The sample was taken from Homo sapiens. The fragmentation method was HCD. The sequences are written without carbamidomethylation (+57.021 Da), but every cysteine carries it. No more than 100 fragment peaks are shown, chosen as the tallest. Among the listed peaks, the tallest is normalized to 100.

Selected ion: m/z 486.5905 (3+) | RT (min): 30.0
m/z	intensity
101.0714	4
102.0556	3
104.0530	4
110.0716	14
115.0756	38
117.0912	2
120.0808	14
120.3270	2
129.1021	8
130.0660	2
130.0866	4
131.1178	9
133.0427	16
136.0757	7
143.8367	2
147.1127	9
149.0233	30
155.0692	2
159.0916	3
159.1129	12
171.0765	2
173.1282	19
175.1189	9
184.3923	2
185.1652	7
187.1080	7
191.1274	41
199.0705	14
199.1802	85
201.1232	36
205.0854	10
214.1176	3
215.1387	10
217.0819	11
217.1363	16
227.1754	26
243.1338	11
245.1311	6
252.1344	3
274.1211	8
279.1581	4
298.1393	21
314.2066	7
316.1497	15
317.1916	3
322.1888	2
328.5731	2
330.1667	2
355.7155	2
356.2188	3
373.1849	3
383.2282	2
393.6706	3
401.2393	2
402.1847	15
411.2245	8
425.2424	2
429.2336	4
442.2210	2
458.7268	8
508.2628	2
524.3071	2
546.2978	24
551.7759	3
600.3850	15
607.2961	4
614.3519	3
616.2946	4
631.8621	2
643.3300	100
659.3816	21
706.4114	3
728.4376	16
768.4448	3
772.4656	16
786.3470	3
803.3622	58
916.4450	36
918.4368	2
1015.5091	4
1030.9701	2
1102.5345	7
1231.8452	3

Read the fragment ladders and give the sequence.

The precursor at m/z 486.5905 with charge 3+ has a neutral mass of 1456.750 Da.

From the C-terminus, the y series, with water plus one proton (19.018) as its origin:
y1 175.1189: +156.1011 = R
y2 322.1888: +147.0699 = F
y? 643.3300: +321.1412 = residues not identified by this step
y? 803.3622: +160.0322 = C(+57.02)
y? 916.4450: +113.0828 = L/I
y? 1015.5091: +99.0641 = V
From the final y ion to the full peptide (MH+): 442.25 = residues not identified by this step

b series, N-terminal residue first, counted from a proton (1.007):
b2 227.1754: +226.1681 = tentatively L/I + L/I
b3 356.2188: +129.0434 = E

b 356.2188 plus y 1015.5091 differs from the neutral mass plus two protons by 87.04 = S

So far the sequence reads {226.1681}ESVLC{321.1412}FR, with masses in place of the unread parts. L stands for leucine or isoleucine, which have the same mass.

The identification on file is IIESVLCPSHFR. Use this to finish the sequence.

Gap 226.1681 -> II (226.168)
Gap 321.1412 -> PSH (321.144)
Whole peptide: calculated 1456.750 Da, measured 1456.750.

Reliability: near certain, 99%
Annotation: 102.0556 [imm. E], 110.0716 [imm. H], 120.0808 [imm. F], 133.0427 [imm. C(cam)], 159.1129 [internal SV-CO], 175.1189 [y_1], 187.1080 [internal SV], 199.0705 [internal ES-H2O], 199.1802 [a_2], 215.1387 [internal IE-CO], 217.0819 [internal ES], 227.1754 [b_2], 243.1338 [internal IE], 274.1211 [internal LC], 298.1393 [internal ESV-H2O], 316.1497 [internal ESV], 322.1888 [y_2], 330.1667 [internal IES], 356.2188 [b_3], 393.6706 [y_6-NH3^2], 402.1847 [y_6^2], 425.2424 [b_4-H2O], 429.2336 [internal IESV], 442.2210 [y_3-NH3], 458.7268 [y_7^2], 508.2628 [y_8^2], 524.3071 [b_5-H2O], 551.7759 [y_9^2], 607.2961 [y_10-H2O^2], 616.2946 [y_10^2], 643.3300 [y_5], 803.3622 [y_6], 916.4450 [y_7], 1015.5091 [y_8]